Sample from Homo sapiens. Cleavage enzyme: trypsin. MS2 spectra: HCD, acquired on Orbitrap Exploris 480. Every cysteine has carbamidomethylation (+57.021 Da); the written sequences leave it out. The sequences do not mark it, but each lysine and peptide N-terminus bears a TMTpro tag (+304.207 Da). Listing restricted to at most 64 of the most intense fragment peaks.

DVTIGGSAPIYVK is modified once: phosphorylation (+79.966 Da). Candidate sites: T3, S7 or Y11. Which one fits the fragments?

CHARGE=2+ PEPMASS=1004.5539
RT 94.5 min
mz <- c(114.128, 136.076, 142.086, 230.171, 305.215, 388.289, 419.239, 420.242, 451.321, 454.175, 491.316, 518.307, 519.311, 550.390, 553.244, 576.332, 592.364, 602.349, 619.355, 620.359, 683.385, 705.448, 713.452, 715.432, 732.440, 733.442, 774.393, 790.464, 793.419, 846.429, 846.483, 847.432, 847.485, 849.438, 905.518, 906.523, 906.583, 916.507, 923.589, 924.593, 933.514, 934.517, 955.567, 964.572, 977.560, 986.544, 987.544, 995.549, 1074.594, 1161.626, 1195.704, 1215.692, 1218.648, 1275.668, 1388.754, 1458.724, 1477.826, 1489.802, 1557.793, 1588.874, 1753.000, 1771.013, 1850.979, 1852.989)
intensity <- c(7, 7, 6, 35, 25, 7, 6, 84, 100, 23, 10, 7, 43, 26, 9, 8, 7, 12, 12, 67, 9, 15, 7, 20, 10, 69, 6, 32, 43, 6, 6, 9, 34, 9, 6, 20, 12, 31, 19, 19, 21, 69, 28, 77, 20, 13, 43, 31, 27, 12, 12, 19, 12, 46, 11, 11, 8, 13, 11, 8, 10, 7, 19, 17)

DVTIGGSAPIY(ph)VK, modified at Y11. When tested against y3 at 793.419, b7 at 934.517 and y6 at 1074.594, the placement at Y11 holds and the placement at S7 does not. Ion(s) b3 at 620.359, b4 at 733.442 and b7 at 934.517: match for Y11, no match for T3.

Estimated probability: 99%
Ion assignments: 136.076 immonium Y, 305.215 intact tag, 420.242 b1, 451.321 y1, 454.175 int(PIY(ph)), 491.316 a2, 519.311 b2, 550.390 y2, 553.244 int(PIY(ph)V), 592.364 a3, 602.349 b3-H2O, 620.359 b3, 705.448 a4, 715.432 b4-H2O, 733.442 b4, 790.464 b5, 793.419 y3, 847.485 b6, 906.523 a7, 916.507 b7-H2O, 934.517 b7, 955.567 precursor-H3PO4 2+, 987.544 b8-H2O, 995.549 precursor-H2O 2+, 1074.594 y6, 1161.626 y7, 1215.692 b10, 1218.648 y8, 1275.668 y9, 1388.754 y10, 1458.724 b11, 1489.802 y11, 1557.793 b12, 1588.874 y12